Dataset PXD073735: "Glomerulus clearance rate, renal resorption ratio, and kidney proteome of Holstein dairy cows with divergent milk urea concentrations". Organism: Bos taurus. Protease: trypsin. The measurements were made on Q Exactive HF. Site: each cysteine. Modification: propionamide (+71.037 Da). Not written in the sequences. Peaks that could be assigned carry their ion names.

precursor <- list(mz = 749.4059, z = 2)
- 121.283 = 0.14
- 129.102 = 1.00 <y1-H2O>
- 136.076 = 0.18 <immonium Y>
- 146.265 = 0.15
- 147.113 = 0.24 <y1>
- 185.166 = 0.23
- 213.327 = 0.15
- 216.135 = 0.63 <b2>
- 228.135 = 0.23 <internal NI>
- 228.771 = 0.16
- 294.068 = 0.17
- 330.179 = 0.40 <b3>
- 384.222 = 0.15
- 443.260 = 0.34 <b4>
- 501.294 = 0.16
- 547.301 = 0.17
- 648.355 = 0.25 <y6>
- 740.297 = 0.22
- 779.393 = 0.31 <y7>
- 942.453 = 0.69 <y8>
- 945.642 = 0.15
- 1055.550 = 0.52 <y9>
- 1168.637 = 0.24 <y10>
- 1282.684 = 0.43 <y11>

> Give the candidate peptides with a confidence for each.
SKNILYMASETIK 99%